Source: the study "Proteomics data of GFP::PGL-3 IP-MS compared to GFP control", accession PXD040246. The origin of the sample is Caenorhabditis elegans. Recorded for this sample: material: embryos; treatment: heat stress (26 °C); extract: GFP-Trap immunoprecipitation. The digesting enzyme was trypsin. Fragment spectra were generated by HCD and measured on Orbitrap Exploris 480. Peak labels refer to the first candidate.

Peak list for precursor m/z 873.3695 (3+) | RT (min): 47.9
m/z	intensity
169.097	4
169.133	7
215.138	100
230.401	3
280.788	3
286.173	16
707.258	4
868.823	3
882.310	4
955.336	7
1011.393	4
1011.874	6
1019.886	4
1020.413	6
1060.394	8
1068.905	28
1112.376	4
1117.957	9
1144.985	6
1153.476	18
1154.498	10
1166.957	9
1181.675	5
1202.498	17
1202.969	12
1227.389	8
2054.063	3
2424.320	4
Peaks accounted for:
215.138 y(2) +PV
286.173 y(3) +A
882.310 b(7)
1112.376 b(9) +DD
1227.389 b(10) +D
955.336 b(17)(2+)
1011.874 b(18)(2+) +L
1068.905 b(19)(2+) +N
1166.957 b(21)(2+) +PV
1202.498 b(22)(2+) +A
1060.394 b(19)-NH3(2+)
1117.957 b(21)-H3PO4(2+)
1153.476 b(22)-H3PO4(2+)
169.097 internal-AP
Best hit: RRS(ph)DGDDDDDGPGNWGNLNPVAPV [0.85]
PTMs: phosphorylation on S3
Precursor error: +1.4 ppm
Intensity explained: 76%
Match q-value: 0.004
Protein's organism: Caenorhabditis elegans
Measured neutral mass: 2617.087 Da
Stretches of unproven order: R1-D7, G11-N17, P20-V21, P23-V24